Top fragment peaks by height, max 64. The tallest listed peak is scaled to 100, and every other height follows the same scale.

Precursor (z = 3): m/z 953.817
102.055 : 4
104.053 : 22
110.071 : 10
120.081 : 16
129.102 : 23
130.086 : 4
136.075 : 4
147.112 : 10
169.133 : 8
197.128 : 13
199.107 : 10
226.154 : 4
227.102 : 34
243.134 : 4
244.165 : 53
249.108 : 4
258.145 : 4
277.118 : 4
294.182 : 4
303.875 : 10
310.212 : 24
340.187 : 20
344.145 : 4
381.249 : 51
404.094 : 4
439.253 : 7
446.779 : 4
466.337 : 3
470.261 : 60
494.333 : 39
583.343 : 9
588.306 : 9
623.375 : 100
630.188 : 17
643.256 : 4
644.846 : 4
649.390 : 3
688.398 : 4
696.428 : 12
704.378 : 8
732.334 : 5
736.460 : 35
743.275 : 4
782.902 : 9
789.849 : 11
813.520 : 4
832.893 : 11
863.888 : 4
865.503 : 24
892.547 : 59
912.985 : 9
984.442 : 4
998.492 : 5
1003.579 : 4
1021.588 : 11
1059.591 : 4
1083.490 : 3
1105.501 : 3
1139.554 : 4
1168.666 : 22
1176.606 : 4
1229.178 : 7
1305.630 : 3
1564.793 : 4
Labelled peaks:
* 147.11 = y1+ +K
* 244.17 = y2+ +P
* 470.26 = y4+ +PE
* 583.34 = y5+ +I
* 696.43 = y6+ +L
* 892.55 = y8+ +PV
* 446.78 = y8++
* 1021.59 = y9+ +E
* 1168.67 = y10+ +F
* 404.09 = b3+ +C(+39.99)EM
* 630.19 = b5+ +PE
* 743.28 = b6+ +L
* 732.33 = b12++
* 789.85 = b13++ +D
* 984.44 = b16++ +IFE
* 129.10 = y1-H2O+
* 130.09 = y1-NH3+
* 226.15 = y2-H2O+
* 1003.58 = y9-H2O+
* 310.21 = PVL internal
* 340.19 = PEL internal
* 344.15 = LDD internal
* 439.25 = PELV internal
* 649.39 = PVLIPE internal
* 102.06 = E immonium
* 104.05 = M immonium
* 110.07 = H immonium
* 120.08 = F immonium
Assignment: C(+39.99)EMPELVQHKLDDIFEPVLIPEPK, probability 0.70
Neutral mass: 2858.429 Da

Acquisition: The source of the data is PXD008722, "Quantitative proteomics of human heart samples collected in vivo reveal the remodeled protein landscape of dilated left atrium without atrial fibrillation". In terms of species, the sample is from Homo sapiens. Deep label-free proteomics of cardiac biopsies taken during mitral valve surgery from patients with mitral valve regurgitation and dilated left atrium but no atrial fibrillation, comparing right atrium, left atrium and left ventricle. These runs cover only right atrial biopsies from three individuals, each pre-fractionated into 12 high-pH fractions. Conditions of this sample: material: right atrium biopsy; clinical group: mitral valve regurgitation; fraction: 10. Cleavage enzyme: trypsin. How were the spectra acquired? On Q Exactive, using HCD.